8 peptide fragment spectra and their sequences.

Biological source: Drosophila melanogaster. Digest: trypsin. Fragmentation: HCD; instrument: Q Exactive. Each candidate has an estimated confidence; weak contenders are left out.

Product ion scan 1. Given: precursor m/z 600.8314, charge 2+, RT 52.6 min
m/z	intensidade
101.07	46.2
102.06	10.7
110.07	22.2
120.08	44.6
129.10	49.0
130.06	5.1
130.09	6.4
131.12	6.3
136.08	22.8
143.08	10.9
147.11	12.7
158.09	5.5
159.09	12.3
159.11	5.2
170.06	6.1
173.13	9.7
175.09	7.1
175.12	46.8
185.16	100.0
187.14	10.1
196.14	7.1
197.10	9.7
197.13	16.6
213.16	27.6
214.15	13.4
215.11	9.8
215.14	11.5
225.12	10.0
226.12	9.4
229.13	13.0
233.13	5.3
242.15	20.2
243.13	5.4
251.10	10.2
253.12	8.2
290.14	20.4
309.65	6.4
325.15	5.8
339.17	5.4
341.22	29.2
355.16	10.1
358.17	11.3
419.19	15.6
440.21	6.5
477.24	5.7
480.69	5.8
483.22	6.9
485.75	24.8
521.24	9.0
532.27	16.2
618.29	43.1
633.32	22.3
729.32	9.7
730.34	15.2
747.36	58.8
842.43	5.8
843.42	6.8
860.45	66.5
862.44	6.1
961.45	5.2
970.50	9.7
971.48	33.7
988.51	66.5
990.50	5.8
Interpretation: VIQLNTLEDR
How sure: secure, 99%
Theoretical neutral mass: 1199.6510 Da
Fragment annotation:
m/z 101.07: imm Q
m/z 102.06: imm E
m/z 158.09: y1-NH3
m/z 175.12: y1
m/z 185.16: a2
m/z 187.14: int(TL-CO)
m/z 197.13: int(TL-H2O)
m/z 213.16: b2
m/z 214.15: int(IQ-CO)
m/z 215.14: int(TL)
m/z 225.12: int(LE-H2O)
m/z 242.15: int(IQ)
m/z 243.13: int(LE)
m/z 290.14: y2
m/z 341.22: b3
m/z 419.19: y3
m/z 485.75: y8-H2O^2+
m/z 532.27: y4
m/z 633.32: y5
m/z 730.34: y6-NH3
m/z 747.36: y6
m/z 842.43: y7-H2O
m/z 843.42: y7-NH3
m/z 860.45: y7
m/z 970.50: y8-H2O
m/z 971.48: y8-NH3
m/z 988.51: y8

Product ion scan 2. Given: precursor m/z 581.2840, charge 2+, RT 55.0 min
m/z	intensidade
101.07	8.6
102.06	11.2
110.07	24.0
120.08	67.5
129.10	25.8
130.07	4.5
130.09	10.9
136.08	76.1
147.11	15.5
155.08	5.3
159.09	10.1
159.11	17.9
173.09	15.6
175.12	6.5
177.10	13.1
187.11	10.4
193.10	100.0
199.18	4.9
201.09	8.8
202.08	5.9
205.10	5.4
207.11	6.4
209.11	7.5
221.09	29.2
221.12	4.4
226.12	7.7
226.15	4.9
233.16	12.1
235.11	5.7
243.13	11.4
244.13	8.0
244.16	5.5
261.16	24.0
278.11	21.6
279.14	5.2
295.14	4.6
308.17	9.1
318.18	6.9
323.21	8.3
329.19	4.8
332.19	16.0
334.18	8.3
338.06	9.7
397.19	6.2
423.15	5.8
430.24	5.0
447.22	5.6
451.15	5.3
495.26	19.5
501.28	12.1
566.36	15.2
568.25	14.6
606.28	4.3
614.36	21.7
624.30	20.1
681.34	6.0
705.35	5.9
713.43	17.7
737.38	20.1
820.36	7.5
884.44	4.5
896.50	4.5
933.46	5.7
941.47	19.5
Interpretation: GYGFIEYANK
How sure: secure, 99%
Theoretical neutral mass: 1160.5502 Da
Fragment annotation:
m/z 102.06: imm E
m/z 120.08: imm F
m/z 129.10: y1-H2O
m/z 130.09: y1-NH3
m/z 136.08: imm Y
m/z 147.11: y1
m/z 177.10: int(GF-CO)
m/z 193.10: a2
m/z 205.10: int(GF)
m/z 207.11: int(YA-CO)
m/z 221.09: b2
m/z 235.11: int(YA)
m/z 243.13: int(IE)
m/z 244.13: y2-NH3
m/z 261.16: y2
m/z 278.11: b3
m/z 318.18: int(GFI)
m/z 332.19: y3
m/z 447.22: int(GFIE)
m/z 495.26: y4
m/z 606.28: y5-H2O
m/z 624.30: y5
m/z 737.38: y6
m/z 884.44: y7
m/z 941.47: y8

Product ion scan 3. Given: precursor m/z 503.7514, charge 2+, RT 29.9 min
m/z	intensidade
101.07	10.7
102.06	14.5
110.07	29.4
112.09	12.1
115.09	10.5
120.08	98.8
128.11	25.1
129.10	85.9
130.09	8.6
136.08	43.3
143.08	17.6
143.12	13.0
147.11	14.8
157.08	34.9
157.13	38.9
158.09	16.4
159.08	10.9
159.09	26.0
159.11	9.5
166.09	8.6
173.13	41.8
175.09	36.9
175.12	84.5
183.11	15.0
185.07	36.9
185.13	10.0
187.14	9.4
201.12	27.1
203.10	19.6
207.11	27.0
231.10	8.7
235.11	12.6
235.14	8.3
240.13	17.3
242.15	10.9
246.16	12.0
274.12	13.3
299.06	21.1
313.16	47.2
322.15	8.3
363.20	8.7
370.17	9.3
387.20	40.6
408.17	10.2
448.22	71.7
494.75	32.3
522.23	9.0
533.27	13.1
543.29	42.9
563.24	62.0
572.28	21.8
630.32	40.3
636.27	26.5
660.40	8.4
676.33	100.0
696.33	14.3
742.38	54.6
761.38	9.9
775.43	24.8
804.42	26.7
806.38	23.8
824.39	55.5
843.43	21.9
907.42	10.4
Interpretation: VTGLNAEM[Oxidation]R
How sure: secure, 99%
Theoretical neutral mass: 1005.4913 Da
Fragment annotation:
m/z 102.06: imm E
m/z 112.09: imm R-NH3
m/z 158.09: y1-NH3
m/z 173.13: a2
m/z 175.12: y1
m/z 183.11: b2-H2O
m/z 201.12: b2
m/z 240.13: b3-H2O
m/z 322.15: y2
m/z 387.20: y3-CH4SO
m/z 494.75: prec-H2O^2+
m/z 522.23: y4
m/z 636.27: y5
m/z 742.38: y7-CH4SO
m/z 806.38: y7
m/z 843.43: y8-CH4SO
m/z 907.42: y8

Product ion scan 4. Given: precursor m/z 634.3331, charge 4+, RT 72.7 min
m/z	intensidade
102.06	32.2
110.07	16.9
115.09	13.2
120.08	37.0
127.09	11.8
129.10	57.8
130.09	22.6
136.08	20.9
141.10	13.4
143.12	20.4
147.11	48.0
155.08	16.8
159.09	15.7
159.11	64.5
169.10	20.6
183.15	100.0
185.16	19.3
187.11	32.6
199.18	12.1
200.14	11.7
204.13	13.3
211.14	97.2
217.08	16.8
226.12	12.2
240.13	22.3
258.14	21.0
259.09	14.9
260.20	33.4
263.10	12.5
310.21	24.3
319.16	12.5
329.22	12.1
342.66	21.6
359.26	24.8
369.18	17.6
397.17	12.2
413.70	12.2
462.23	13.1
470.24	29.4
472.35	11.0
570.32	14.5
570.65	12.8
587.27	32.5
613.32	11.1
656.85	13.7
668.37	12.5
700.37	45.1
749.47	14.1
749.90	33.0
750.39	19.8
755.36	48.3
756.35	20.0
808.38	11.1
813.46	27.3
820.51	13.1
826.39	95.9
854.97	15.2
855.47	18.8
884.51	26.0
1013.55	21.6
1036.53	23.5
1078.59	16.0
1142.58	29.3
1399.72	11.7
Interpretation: AKEEEPAAPLVSGIEEAGM[Oxidation]HIVLK
How sure: secure, 99%
Theoretical neutral mass: 2533.3098 Da
Fragment annotation:
m/z 102.06: imm E
m/z 110.07: imm H
m/z 129.10: y1-H2O
m/z 130.09: y1-NH3
m/z 141.10: int(PA-CO)
m/z 147.11: y1
m/z 159.11: int(VS-CO)
m/z 169.10: int(PA)
m/z 183.15: int(PL-CO)
m/z 187.11: int(VS)
m/z 200.14: b2
m/z 211.14: int(PL)
m/z 240.13: int(PAA)
m/z 258.14: int(KE)
m/z 259.09: int(EE)
m/z 260.20: y2
m/z 310.21: int(PLV)
m/z 342.66: b6^2+
m/z 359.26: y3
m/z 369.18: b7-H2O^2+
m/z 413.70: b8^2+
m/z 462.23: b9^2+
m/z 472.35: y4
m/z 587.27: b5
m/z 656.85: y12^2+
m/z 668.37: y13-CH4SO^2+
m/z 700.37: y13^2+
m/z 749.47: y7-CH4SO
m/z 749.90: y14^2+
m/z 755.36: b7
m/z 808.38: b8-H2O
m/z 813.46: y7
m/z 820.51: y8-CH4SO
m/z 826.39: b8
m/z 854.97: y16^2+
m/z 855.47: y16^2+ iso1
m/z 884.51: y8
m/z 1013.55: y9
m/z 1036.53: b10
m/z 1078.59: y10-CH4SO
m/z 1142.58: y10
m/z 1399.72: y13

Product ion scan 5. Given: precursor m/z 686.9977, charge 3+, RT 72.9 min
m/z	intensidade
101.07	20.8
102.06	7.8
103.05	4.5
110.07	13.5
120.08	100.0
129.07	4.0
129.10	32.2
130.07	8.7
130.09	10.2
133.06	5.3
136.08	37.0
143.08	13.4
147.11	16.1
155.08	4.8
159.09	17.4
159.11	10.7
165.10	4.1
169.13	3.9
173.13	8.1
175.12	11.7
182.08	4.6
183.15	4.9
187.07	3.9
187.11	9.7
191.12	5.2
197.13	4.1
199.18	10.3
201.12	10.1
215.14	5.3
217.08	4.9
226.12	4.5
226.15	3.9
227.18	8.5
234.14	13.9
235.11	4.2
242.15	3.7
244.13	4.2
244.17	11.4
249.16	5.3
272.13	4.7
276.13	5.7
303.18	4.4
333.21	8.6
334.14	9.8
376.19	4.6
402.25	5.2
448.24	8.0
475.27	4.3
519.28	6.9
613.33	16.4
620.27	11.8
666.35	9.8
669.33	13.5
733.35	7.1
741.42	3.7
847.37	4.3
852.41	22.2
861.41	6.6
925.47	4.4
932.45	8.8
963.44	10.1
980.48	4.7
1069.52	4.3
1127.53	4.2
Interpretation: DKFNDLQAFQGEFADVSK
How sure: secure, 99%
Theoretical neutral mass: 2057.9694 Da
Fragment annotation:
m/z 101.07: imm Q
m/z 102.06: imm E
m/z 120.08: imm F
m/z 129.10: y1-H2O
m/z 130.09: y1-NH3
m/z 147.11: y1
m/z 226.12: b2-H2O
m/z 234.14: y2
m/z 244.13: b2
m/z 333.21: y3
m/z 334.14: int(GEF)
m/z 448.24: y4
m/z 519.28: y5
m/z 620.27: b5
m/z 666.35: y6
m/z 733.35: b6
m/z 852.41: y8
m/z 861.41: b7
m/z 932.45: b8
m/z 963.44: y9-NH3
m/z 980.48: y9
m/z 1127.53: y10

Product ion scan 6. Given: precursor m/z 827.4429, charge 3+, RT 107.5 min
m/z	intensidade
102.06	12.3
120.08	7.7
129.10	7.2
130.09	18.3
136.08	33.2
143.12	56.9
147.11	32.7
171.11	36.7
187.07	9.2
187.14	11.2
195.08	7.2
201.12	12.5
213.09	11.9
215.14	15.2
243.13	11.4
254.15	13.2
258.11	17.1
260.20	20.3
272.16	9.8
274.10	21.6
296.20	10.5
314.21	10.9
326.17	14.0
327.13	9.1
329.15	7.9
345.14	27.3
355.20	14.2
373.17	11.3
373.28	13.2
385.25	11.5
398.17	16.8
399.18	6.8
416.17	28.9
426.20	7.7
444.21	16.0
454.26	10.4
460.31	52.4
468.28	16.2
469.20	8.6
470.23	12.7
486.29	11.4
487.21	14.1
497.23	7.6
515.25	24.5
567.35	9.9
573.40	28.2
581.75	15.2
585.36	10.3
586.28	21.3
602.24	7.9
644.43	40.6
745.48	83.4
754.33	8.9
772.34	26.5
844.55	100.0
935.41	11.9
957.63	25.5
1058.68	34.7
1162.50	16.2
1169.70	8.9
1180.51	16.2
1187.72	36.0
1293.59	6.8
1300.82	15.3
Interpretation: AVSDAAAGEYSSAIETLVTAISLIK
How sure: secure, 99%
Theoretical neutral mass: 2479.3058 Da
Fragment annotation:
m/z 102.06: imm E
m/z 129.10: y1-H2O
m/z 130.09: y1-NH3
m/z 136.08: imm Y
m/z 143.12: a2
m/z 147.11: y1
m/z 171.11: b2
m/z 187.07: int(DA)
m/z 187.14: y3^2+
m/z 201.12: int(VT)
m/z 215.14: int(TL)
m/z 243.13: int(IE)
m/z 254.15: int(SAI-H2O)
m/z 258.11: int(DAA)
m/z 260.20: y2
m/z 272.16: int(SAI)
m/z 274.10: int(SDA)
m/z 314.21: y6-NH3^2+
m/z 329.15: int(DAAA)
m/z 345.14: int(SDAA)
m/z 373.17: b4
m/z 373.28: y3
m/z 385.25: int(LVTA)
m/z 426.20: b5-H2O
m/z 444.21: b5
m/z 460.31: y4
m/z 497.23: b6-H2O
m/z 515.25: b6
m/z 573.40: y5
m/z 585.36: y11-H2O^2+
m/z 586.28: b7
m/z 644.43: y6
m/z 745.48: y7
m/z 754.33: b9-H2O
m/z 772.34: b9
m/z 844.55: y8
m/z 935.41: b10
m/z 957.63: y9
m/z 1058.68: y10
m/z 1162.50: b13-H2O
m/z 1180.51: b13
m/z 1187.72: y11
m/z 1293.59: b14
m/z 1300.82: y12

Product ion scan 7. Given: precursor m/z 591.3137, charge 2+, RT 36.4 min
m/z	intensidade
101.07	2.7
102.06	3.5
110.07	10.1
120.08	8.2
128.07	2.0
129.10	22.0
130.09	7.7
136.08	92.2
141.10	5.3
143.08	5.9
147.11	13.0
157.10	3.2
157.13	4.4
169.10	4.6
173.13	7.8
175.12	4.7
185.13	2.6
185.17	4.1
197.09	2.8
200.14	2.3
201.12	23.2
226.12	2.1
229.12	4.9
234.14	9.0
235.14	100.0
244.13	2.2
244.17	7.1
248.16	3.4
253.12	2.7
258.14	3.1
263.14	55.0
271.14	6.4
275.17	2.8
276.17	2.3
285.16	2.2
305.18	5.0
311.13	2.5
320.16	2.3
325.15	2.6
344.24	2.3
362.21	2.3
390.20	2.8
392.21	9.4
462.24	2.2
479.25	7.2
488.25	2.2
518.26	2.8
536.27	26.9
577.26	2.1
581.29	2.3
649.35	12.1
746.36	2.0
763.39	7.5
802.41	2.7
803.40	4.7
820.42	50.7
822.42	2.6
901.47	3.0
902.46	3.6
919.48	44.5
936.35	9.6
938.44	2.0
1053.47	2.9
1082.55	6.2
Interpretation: VYVGNLGSSASK
How sure: secure, 99%
Theoretical neutral mass: 1180.6088 Da
Fragment annotation:
m/z 129.10: y1-H2O
m/z 130.09: y1-NH3
m/z 136.08: imm Y
m/z 147.11: y1
m/z 157.10: int(VG)
m/z 234.14: y2
m/z 235.14: a2
m/z 258.14: int(LGS)
m/z 263.14: b2
m/z 271.14: int(VGN)
m/z 285.16: int(GNL)
m/z 305.18: y3
m/z 320.16: int(YVG)
m/z 362.21: b3
m/z 392.21: y4
m/z 479.25: y5
m/z 518.26: y6-H2O
m/z 536.27: y6
m/z 649.35: y7
m/z 746.36: y8-NH3
m/z 763.39: y8
m/z 802.41: y9-H2O
m/z 803.40: y9-NH3
m/z 820.42: y9
m/z 901.47: y10-H2O
m/z 902.46: y10-NH3
m/z 919.48: y10
m/z 1082.55: y11

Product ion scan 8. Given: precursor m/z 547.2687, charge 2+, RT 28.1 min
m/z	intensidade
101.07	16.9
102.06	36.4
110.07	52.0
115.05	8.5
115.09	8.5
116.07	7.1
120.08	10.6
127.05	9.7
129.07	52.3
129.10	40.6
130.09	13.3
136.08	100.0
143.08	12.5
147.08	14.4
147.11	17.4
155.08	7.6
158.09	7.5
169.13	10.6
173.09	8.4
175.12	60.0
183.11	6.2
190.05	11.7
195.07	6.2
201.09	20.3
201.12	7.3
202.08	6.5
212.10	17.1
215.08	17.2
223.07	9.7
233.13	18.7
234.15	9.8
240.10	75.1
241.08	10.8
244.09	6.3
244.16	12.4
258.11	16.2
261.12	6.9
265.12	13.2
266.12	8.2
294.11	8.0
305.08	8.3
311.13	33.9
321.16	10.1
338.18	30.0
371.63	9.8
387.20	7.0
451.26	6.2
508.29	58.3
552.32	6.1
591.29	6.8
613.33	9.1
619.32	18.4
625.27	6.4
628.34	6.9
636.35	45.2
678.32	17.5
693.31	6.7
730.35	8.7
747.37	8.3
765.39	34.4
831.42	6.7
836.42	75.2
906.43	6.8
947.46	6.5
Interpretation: EQAEQGLYR
How sure: secure, 99%
Theoretical neutral mass: 1092.5200 Da
Fragment annotation:
m/z 101.07: imm Q
m/z 102.06: a1
m/z 136.08: imm Y
m/z 158.09: y1-NH3
m/z 173.09: int(AE-CO)
m/z 175.12: y1
m/z 201.09: int(AE)
m/z 240.10: b2-H2O
m/z 241.08: b2-NH3
m/z 258.11: b2
m/z 311.13: b3-H2O
m/z 321.16: y2-NH3
m/z 338.18: y2
m/z 451.26: y3
m/z 508.29: y4
m/z 619.32: y5-NH3
m/z 636.35: y5
m/z 747.37: y6-H2O
m/z 765.39: y6
m/z 836.42: y7
m/z 947.46: y8-NH3